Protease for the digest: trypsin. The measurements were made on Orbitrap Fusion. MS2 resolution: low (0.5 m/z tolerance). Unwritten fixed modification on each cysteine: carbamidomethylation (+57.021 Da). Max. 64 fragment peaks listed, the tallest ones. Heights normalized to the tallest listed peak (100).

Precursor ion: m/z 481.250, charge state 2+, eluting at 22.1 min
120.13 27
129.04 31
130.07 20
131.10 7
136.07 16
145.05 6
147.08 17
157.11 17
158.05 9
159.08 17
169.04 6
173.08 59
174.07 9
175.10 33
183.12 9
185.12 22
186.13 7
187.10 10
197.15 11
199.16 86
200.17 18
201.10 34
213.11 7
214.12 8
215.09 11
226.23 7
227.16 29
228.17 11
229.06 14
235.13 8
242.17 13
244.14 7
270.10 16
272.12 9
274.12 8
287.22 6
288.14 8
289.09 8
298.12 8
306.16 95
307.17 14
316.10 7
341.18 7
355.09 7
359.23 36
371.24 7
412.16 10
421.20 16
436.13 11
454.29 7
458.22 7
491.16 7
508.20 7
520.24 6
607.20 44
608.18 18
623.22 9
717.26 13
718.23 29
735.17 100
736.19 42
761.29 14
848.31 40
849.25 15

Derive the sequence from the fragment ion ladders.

The precursor sits at m/z 481.250 with charge 2+, so the neutral mass is 960.485 Da.

Take water plus a proton (19.018) as the start and read the y series from the C-terminus:
y1 175.10: +156.08 = R
y2 306.16: +131.06 = M
y3 421.20: +115.04 = D
y4 607.20: +186.00 = W
y5 735.17: +127.97 = K/Q
y6 848.31: +113.14 = L/I
Subtracting the last y ion from MH+: 113.18 = L/I

The b ions, taken from the N-terminus, build up from a proton (1.007):
b2 227.16: +226.15 = a gap, perhaps E + P, or L/I + L/I
b3 355.09: +127.93 = K/Q

The peptide assignment is ILQWDMR, for which the calculated mass is 960.485 Da. The mass differences alone cannot distinguish L from I or K from Q.

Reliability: 99%
Peak assignments:
175.10	y1
306.16	y2
421.20	y3
607.20	y4
735.17	y5
848.31	y6
227.16	b2
355.09	b3
157.11	y1-H2O
288.14	y2-H2O
717.26	y5-H2O
718.23	y5-NH3
199.16	a2
159.08	immonium W
608.18	y4 isotope
736.19	y5 isotope
849.25	y6 isotope